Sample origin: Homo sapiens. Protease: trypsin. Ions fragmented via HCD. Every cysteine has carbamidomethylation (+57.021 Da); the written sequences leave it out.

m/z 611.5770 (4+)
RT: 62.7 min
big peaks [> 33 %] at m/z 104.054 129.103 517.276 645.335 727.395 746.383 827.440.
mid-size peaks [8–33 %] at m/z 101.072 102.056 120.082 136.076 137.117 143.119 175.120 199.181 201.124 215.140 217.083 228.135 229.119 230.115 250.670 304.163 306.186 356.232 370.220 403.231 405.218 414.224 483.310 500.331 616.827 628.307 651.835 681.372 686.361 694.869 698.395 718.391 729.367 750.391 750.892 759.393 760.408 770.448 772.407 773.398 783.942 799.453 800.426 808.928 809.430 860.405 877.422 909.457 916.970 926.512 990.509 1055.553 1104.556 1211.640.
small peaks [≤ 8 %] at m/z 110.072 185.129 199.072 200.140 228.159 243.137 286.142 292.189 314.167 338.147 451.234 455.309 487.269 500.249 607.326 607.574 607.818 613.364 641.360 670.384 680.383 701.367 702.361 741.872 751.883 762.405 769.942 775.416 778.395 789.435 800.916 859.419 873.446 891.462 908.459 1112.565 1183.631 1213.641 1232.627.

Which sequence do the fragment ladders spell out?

With m/z 611.5770 and charge 4+, the precursor has a neutral mass of 2442.279 Da.

y ladder, read from the C-terminal end, beginning with water plus a proton (19.018):
y1 175.120: +156.102 = R
y2 304.163: +129.043 = E
y3 403.231: +99.068 = V
y4 517.276: +114.045 = N
y5 645.335: +128.059 = Q
y6 746.383: +101.048 = T
y7 877.422: +131.039 = M
y8 990.509: +113.087 = L/I
y9 1104.556: +114.047 = N
Going from the last y ion to the whole peptide (MH+): 1338.73 = an open gap

b-ion series, N-terminus onward, starting at 1.007 (a proton):
b 370.220: +369.213 = an open gap
b 483.310: +113.090 = L/I
b 698.395: +215.085 = maybe N + T, or Q + S; order not shown
b 827.440: +129.045 = E
b 926.512: +99.072 = V
b 1055.553: +129.041 = E
b 1112.565: +57.012 = G
b 1211.640: +99.075 = V

Across the two ladders, b 1211.640 to the complement of y 1104.556: 128.10 = K

Combined: [369.213]L[215.085]EVEGVKNLMTQNVER. These steps give only the mass of each gap. Read L as L or I.

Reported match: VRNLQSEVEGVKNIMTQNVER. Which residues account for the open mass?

The gap of 369.213 is VRN, calculated 369.212.
The gap of 215.085 is QS, calculated 215.091.
Total: 2442.265 Da calculated, 2442.279 Da from the precursor.

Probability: 99%
Peak annotations: 101.072 [Q immonium], 102.056 [E immonium], 104.054 [M immonium], 175.120 [y1], 199.072 [SE-H2O internal], 200.140 [NL-CO internal], 201.124 [EV-CO internal], 217.083 [SE internal], 228.135 [NL internal], 229.119 [EV internal], 230.115 [TQ internal], 286.142 [VEG internal], 304.163 [y2], 306.186 [b5²⁺], 314.167 [y5-H2O²⁺], 356.232 [KNI internal], 370.220 [b3], 403.231 [y3], 405.218 [b7-H2O²⁺], 414.224 [b7²⁺], 455.309 [a4], 483.310 [b4], 487.269 [KNIM internal], 500.249 [y4-NH3], 517.276 [y4], 607.818 [y10-H2O²⁺], 616.827 [y10²⁺], 628.307 [y5-NH3], 645.335 [y5], 680.383 [b6-H2O], 681.372 [b6-NH3], 686.361 [y12-NH3²⁺], 694.869 [y12²⁺], 698.395 [b6], 718.391 [b13-H2O²⁺], 727.395 [b13²⁺], 746.383 [y6], 750.391 [y13-H2O²⁺], 750.892 [y13-H2O²⁺ isotope], 759.393 [y13²⁺], 775.416 [b14-NH3²⁺], 783.942 [b14²⁺], 808.928 [y14²⁺], 809.430 [b7-H2O], 827.440 [b7], 859.419 [y7-H2O], 860.405 [y7-NH3], 873.446 [y15²⁺], 877.422 [y7], 891.462 [b16-NH3²⁺], 908.459 [y16-NH3²⁺], 916.970 [y16²⁺], 926.512 [b8], 990.509 [y8], 1055.553 [b9], 1104.556 [y9], 1112.565 [b10], 1211.640 [b11]